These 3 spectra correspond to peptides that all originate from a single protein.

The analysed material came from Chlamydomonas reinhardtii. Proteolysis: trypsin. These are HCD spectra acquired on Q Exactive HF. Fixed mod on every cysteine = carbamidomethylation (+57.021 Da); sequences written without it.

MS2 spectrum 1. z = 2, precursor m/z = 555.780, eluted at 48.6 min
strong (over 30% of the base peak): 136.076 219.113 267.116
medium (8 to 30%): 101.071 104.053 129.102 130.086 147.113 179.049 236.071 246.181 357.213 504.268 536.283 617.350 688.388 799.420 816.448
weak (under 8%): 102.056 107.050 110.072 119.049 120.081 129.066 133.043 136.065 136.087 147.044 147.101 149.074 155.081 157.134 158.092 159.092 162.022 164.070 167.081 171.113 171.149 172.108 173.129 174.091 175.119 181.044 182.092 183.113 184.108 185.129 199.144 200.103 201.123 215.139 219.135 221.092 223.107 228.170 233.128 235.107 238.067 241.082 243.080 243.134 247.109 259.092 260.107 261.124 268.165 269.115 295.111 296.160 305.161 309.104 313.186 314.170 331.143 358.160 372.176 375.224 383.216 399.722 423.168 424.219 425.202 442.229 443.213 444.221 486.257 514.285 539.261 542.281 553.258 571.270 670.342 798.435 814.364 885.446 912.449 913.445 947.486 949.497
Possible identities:
* YMQALEEVK [99%]
Ion assignments:
  136.076 imm. Y
  267.116 a2
  799.420 y7-17
  688.388 y6
  246.181 y2
  101.071 imm. Q
  816.448 y7
  147.113 y1
  104.053 imm. M
  617.350 y5
  504.268 y4
  129.102 y1-18
  357.213 y3-18
  130.086 y1-17
  375.224 y3
  295.111 b2
  798.435 y7-18
  372.176 internal LEE
  947.486 y8
  243.134 internal LE
  259.092 internal EE
  399.722 y7-18(2+)
  443.213 internal ALEE
  296.160 internal ALE-18
  185.129 internal AL
  260.107 internal MQ
  486.257 y4-18
  313.186 internal QAL
  423.168 b3
  358.160 internal EEV
  331.143 internal MQA
  314.170 internal ALE
  157.134 internal AL-28
  215.139 internal LE-28
  200.103 internal QA
  102.056 imm. E
  442.229 internal QALE
  241.082 internal EE-18
  172.108 internal QA-28
  228.170 y2-18

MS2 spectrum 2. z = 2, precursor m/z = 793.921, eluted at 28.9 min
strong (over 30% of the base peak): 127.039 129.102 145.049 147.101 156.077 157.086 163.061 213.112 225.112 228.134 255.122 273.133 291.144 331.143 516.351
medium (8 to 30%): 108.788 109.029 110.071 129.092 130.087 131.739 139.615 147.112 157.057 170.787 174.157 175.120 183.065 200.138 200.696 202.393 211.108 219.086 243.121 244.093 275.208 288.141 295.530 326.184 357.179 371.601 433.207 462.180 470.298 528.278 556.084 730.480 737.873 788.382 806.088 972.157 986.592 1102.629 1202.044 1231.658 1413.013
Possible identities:
* LNEEDQQTIGALKK [99%]
Ion assignments:
  228.134 b2
  129.102 y1-18
  516.351 y5
  211.108 b2-17
  730.480 y7
  147.112 y1
  357.179 b3
  986.592 y9
  130.087 y1-17
  275.208 y2
  200.138 a2

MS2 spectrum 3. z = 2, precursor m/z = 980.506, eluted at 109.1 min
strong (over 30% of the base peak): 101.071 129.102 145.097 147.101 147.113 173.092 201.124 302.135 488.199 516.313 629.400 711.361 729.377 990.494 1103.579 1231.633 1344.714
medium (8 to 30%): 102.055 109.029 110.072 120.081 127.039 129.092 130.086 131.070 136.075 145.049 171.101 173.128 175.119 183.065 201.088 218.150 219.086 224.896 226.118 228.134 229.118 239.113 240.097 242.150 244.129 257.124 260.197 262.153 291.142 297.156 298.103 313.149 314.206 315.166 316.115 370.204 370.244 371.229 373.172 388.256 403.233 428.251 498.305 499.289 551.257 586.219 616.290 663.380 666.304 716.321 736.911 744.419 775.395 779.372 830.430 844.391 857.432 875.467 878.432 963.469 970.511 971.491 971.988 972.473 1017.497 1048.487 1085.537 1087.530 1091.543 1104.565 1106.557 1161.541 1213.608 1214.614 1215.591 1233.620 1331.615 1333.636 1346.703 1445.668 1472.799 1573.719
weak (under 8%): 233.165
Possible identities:
* TAEADKLQLDMDIQQLK [99%]
Ion assignments:
  129.102 y1-18
  729.377 b7
  173.092 b2
  302.135 b3
  1344.714 y11
  1231.633 y10
  629.400 y5
  145.097 a2
  488.199 b5
  1103.579 y9
  101.071 imm. Q
  990.494 y8
  147.113 y1
  711.361 b7-18
  201.124 internal LD-28
  516.313 y4
  875.467 y7
  1214.614 y10-17
  857.432 b8
  130.086 y1-17
  388.256 y3
  260.197 y2
  1085.537 b10
  1331.615 b12
  257.124 internal QQ
  499.289 y4-17
  370.244 y3-18
  242.150 internal LQ
  315.166 internal ADK
  373.172 b4
  616.290 b6
  244.129 internal DK
  371.229 y3-17
  736.911 y12(2+)
  744.419 y6
  666.304 b12(2+)
  971.988 parent-17(2+)
  298.103 internal EAD-18
  316.115 internal EAD
  201.088 internal AE
  428.251 internal ADKL
  498.305 y4-18
  970.511 b9
  971.491 parent-18(2+)
  1472.799 y12
  972.473 y8-18
  229.118 internal LD
  102.055 imm. E

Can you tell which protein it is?
Cilia- and flagella-associated protein 58 central coiled coil domain-containing protein (CHLRE_13g584400v5, A8HUA7).

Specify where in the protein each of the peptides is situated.
LNEEDQQTIGALKK (87-100), TAEADKLQLDMDIQQLK (188-204), YMQALEEVK (459-467).

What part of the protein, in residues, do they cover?
The peptides cover 40 of the 868 residues, i.e. 5%.